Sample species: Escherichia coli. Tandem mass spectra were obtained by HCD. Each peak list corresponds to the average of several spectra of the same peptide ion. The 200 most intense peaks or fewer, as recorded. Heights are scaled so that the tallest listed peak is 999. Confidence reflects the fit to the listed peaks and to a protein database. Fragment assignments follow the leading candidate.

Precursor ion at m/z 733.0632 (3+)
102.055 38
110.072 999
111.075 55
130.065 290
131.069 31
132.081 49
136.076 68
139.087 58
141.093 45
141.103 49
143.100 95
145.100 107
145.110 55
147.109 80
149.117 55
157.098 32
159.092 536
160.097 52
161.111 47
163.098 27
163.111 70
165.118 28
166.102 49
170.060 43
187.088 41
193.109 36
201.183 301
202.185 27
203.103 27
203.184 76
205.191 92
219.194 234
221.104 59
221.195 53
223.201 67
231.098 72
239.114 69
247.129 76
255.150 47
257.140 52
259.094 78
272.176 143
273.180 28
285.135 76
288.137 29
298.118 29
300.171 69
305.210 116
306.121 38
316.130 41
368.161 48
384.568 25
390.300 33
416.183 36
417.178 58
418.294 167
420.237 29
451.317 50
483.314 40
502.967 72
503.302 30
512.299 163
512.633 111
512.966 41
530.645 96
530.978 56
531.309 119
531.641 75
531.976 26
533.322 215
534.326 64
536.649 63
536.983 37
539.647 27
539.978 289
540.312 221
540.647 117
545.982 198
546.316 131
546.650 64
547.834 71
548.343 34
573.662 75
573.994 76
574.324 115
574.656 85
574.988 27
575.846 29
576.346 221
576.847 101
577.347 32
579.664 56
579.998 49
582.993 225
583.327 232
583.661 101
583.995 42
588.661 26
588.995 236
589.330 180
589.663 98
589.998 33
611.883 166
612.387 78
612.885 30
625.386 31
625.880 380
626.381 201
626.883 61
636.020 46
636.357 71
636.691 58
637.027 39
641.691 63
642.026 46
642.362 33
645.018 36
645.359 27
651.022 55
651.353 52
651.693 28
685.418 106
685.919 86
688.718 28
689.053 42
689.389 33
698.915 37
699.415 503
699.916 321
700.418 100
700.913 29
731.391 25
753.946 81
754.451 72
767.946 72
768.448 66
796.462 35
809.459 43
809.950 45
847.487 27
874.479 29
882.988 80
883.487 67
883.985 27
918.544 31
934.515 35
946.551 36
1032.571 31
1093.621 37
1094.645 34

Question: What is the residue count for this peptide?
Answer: 13 residues.

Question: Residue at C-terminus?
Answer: D, that is, aspartate.

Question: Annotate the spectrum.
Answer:
- imm. E, 102.055
- imm. H, 110.072
- imm. H iso1, 111.075
- imm. W, 159.092
- imm. W iso1, 160.097
- y2, 247.129
- cleaved tag, 305.210
- int. HTE, 368.161
- a1, 390.300
- int. TEW, 417.178
- b1, 418.294
- b3²⁺, 483.314
- b2, 533.322
- b2 iso1, 534.326
- b4²⁺, 547.834
- b4²⁺ iso1, 548.343
- b5²⁺, 576.346
- b5²⁺ iso1, 576.847
- b5²⁺ iso2, 577.347
- b6²⁺, 625.880
- b6²⁺ iso1, 626.381
- b6²⁺ iso2, 626.883
- b7²⁺, 699.415
- b7²⁺ iso1, 699.916
- b7²⁺ iso2, 700.418
- b7²⁺ iso3, 700.913
- b8²⁺, 767.946
- b8²⁺ iso1, 768.448
- b9-H2O²⁺, 809.459
- b9-NH3²⁺, 809.950
- b10-NH3²⁺, 874.479
- b10²⁺, 882.988
- b10²⁺ iso1, 883.487
- b10²⁺ iso2, 883.985
- b12²⁺, 1032.571

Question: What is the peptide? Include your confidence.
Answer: {"[+304.2054]-IDK[+304.2054]EGVFHTEWLD": "confident"}

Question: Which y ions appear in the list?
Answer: y2.

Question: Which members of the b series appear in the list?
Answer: b1, b2, b3, b4, b5, b6, b7, b8, b10 and b12.